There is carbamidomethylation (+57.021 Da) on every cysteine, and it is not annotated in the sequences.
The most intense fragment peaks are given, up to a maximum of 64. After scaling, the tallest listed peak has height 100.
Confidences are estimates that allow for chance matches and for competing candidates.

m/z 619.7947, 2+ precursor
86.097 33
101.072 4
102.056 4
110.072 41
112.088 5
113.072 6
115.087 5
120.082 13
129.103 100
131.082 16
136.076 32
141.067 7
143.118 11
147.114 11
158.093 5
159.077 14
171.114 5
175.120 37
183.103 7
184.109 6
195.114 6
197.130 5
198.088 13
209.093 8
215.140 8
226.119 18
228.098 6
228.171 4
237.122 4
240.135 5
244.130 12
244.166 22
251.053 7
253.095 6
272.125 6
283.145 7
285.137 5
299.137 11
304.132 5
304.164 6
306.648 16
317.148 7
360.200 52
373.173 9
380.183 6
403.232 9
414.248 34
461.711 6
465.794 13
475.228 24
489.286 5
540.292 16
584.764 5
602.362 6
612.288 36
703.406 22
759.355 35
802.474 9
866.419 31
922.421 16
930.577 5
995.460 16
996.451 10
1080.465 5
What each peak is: 102.06 (Imm-E); 110.07 (Imm-H); 112.09 (Imm-R-NH3); 136.08 (Imm-Y); 158.09 (y1-NH3); 175.12 (y1); 226.12 (b2-H2O); 244.13 (b2); 304.16 (y2); 373.17 (b3); 403.23 (y3); 540.29 (y4); 866.42 (y6); 995.46 (y7)
Peptide call: DKEYYHVER [98%]
PTMs: none
Mass error: +1.7 ppm
Share of listed intensity explained: 26%
Bond coverage: 6 of 8
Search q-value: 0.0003
Observed mass: 1237.575 Da
Order not fixed by the main ion series: D1-K2

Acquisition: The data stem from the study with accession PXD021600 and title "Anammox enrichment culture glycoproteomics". The study's record names Candidatus Kuenenia stuttgartensis and Candidatus Brocadia sapporoensis. The sample: material: enrichment culture biomass. Peptides were produced with trypsin as the protease. The mass spectrometer used was Q Exactive, with HCD as the fragmentation method.